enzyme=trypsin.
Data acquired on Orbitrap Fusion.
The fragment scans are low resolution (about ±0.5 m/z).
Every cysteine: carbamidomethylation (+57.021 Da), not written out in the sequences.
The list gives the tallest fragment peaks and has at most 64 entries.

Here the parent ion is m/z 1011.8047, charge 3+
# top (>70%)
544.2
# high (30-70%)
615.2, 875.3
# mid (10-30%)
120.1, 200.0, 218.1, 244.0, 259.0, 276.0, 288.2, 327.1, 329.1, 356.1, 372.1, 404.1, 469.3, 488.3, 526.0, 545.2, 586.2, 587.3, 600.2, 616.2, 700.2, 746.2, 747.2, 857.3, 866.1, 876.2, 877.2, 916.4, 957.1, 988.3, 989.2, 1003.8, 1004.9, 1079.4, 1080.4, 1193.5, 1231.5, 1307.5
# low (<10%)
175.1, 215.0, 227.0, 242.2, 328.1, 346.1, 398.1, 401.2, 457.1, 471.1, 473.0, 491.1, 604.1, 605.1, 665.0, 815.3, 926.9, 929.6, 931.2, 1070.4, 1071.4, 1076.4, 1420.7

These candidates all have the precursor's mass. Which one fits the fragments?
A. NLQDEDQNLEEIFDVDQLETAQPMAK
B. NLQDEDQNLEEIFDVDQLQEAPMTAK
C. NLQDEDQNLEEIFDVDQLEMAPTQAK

C fits best. Tally of matched b and y ions: 12 for A, 11 for B and 14 for C.

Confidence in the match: 99%
Peaks accounted for: 218.1 y2 +AK, 346.1 y3 +Q, 544.2 y5 +PT, 615.2 y6 +A, 746.2 y7 +M, 875.3 y8 +E, 988.3 y9 +L, 1231.5 y11 +DQ, 356.1 b3 +NLQ, 471.1 b4 +D, 600.2 b5 +E, 957.1 b8 +DQN, 1070.4 b9 +L, 329.1 y3-17, 857.3 y8-18, 200.0 a2 or y2-18, 120.1 F immonium, 545.2 y5+i, 876.2 y8+i